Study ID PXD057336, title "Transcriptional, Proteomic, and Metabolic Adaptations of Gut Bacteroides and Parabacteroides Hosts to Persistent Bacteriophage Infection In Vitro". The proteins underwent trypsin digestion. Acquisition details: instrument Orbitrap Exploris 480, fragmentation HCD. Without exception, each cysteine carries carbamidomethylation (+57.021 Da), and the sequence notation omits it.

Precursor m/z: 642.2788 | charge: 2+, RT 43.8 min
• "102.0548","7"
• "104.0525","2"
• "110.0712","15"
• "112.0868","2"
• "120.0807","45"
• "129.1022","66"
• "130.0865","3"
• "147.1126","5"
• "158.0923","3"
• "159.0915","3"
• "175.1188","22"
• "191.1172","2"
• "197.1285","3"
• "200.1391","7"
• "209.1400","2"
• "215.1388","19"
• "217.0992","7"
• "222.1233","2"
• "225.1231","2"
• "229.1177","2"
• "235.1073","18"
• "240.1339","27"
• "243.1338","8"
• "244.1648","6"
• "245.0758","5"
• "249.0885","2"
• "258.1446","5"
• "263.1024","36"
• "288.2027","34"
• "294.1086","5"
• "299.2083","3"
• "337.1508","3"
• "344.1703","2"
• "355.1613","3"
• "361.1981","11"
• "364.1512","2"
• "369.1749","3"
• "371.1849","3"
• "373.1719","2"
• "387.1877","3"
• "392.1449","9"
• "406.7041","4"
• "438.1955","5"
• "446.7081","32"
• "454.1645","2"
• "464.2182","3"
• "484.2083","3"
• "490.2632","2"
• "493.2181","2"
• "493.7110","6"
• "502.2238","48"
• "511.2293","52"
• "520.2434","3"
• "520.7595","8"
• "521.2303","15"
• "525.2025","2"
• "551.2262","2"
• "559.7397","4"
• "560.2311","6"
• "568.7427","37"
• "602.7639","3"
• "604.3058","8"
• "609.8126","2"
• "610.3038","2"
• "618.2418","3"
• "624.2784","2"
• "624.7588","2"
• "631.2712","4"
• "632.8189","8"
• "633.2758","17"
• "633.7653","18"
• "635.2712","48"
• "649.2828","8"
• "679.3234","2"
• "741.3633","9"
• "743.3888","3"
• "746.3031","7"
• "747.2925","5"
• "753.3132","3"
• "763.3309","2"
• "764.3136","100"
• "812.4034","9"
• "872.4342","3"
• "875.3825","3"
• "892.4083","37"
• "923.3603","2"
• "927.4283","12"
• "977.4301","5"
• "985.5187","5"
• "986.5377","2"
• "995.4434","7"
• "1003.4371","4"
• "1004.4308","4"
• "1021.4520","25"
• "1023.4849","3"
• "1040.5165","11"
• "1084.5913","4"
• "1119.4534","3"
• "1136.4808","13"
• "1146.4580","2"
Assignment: FDEKENCWR [99%]
Precursor error: +2.3 ppm
Matched intensity: 63%
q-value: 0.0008
Residues whose order the peaks leave open: none
Assigned peaks: y5 764.3136, y7²⁺ 511.2293, y4 635.2712, imm. F 120.0807, y8²⁺ 568.7427, y6 892.4083, b2 263.1024, y6²⁺ 446.7081, int(EK-H2O) 240.1339, y7 1021.4520, y1 175.1188, a2 235.1073, prec-NH3²⁺ 633.7653, prec-H2O²⁺ 633.2758, y3 521.2303, y8 1136.4808, y2 361.1981, b3 392.1449, b5 649.2828, imm. E 102.0548, b6-NH3 746.3031, y8-NH3²⁺ 560.2311, y5-NH3 747.2925, y6-NH3²⁺ 438.1955, int(DE) 245.0758, int(EK) 258.1446, b5-H2O 631.2712, y7-NH3 1004.4308, y8-H2O²⁺ 559.7397, y7-H2O 1003.4371, y8-NH3 1119.4534, y6-NH3 875.3825, int(EKE-H2O) 369.1749, y4-NH3 618.2418, int(DEK-H2O) 355.1613, y1-NH3 158.0923, b4 520.2434, int(EKE) 387.1877, imm. W 159.0915, y2-NH3 344.1703, b6 763.3309, int(DEK) 373.1719, imm. R-NH3 112.0868, a3 364.1512, b7 923.3603